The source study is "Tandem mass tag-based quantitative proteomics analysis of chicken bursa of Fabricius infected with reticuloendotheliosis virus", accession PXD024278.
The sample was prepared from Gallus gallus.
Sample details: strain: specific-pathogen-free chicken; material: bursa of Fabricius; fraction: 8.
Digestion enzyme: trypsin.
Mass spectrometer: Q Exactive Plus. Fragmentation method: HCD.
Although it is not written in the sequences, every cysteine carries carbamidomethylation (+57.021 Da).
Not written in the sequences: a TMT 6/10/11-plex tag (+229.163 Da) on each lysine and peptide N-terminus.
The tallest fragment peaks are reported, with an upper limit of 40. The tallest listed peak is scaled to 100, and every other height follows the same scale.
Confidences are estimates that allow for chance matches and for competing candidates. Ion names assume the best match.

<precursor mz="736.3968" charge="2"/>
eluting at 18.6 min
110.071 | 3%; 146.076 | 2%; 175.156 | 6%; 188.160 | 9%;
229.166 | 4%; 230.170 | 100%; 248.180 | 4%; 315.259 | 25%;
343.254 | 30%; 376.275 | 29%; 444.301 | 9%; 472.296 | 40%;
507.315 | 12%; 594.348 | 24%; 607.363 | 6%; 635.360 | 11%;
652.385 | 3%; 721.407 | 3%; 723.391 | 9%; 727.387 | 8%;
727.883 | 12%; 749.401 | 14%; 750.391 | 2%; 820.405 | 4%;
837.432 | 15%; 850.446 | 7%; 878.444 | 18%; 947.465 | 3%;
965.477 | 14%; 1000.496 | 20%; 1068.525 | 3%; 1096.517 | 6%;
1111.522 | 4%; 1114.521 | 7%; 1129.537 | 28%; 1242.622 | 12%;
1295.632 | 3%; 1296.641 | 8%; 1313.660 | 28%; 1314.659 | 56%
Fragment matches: [(230.170, "whole tag"), (472.296, "b2"), (343.254, "b1"), (376.275, "y1"), (1129.537, "y7"), (315.259, "a1"), (594.348, "y3"), (1000.496, "y6"), (878.444, "b5"), (837.432, "y5"), (749.401, "b4"), (965.477, "b6"), (727.883, "precursor-NH3++"), (507.315, "y2"), (635.360, "b3"), (723.391, "y4"), (444.301, "a2"), (727.387, "precursor-H2O++"), (850.446, "a5"), (1096.517, "b7"), (607.363, "a3"), (1111.522, "y7-H2O"), (820.405, "y5-NH3"), (721.407, "a4"), (1068.525, "a7"), (947.465, "b6-H2O")]
Proposed peptide: IEYNESMK
Confidence: firm, 99%
Mods: only the fixed ones | Formula: C59[13C]8H108N12[15N]2O20S | Theoretical neutral mass: 1470.7794 Da | Precursor error: -0.2 ppm | Cleavages seen: 7 of 7 | Precursor neutral mass: 1470.779 Da | Order not shown by the fragments: none